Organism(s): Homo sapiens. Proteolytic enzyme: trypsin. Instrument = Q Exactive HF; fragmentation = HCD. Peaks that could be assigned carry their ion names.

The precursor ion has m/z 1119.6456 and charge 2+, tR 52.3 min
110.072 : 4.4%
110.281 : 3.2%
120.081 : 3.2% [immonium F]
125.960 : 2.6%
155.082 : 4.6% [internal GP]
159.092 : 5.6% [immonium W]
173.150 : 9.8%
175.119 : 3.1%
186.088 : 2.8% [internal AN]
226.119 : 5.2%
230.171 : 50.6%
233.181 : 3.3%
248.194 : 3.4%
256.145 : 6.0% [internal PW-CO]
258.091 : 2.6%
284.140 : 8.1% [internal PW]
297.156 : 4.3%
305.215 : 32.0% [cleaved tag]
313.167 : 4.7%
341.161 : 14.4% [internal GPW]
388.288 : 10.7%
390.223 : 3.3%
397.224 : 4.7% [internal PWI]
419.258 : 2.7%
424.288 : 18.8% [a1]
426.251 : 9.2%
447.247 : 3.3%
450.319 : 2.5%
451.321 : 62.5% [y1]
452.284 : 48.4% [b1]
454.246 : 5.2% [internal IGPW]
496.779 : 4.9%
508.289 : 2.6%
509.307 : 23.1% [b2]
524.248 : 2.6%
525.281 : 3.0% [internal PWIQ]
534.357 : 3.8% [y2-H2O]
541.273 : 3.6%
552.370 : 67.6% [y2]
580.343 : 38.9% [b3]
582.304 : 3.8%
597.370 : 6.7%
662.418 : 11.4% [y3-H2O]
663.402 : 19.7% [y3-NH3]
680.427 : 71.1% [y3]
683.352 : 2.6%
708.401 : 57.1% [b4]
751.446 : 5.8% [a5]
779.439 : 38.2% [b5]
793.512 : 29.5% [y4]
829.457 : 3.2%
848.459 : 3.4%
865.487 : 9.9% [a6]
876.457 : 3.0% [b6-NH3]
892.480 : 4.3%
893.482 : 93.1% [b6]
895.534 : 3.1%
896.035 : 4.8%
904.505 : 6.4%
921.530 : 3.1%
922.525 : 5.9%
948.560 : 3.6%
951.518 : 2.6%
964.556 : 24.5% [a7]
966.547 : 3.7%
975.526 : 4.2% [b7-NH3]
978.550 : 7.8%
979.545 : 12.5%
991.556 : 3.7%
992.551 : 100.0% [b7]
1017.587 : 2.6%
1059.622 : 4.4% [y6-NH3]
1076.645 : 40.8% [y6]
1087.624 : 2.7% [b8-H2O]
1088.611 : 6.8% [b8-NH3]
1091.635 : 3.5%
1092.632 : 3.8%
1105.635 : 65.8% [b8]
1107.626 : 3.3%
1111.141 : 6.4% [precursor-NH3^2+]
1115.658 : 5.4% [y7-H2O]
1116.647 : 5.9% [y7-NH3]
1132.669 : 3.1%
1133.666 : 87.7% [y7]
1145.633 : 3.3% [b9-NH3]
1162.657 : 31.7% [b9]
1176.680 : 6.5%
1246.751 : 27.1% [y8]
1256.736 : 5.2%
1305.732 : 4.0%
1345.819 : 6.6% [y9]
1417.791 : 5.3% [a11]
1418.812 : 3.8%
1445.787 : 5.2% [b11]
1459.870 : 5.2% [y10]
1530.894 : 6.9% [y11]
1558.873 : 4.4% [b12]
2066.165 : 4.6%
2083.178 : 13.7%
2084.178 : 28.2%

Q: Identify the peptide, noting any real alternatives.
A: [TMTpro]-FGAQANVIGPWIQTK[TMTpro]
Assignment confidence: 0.99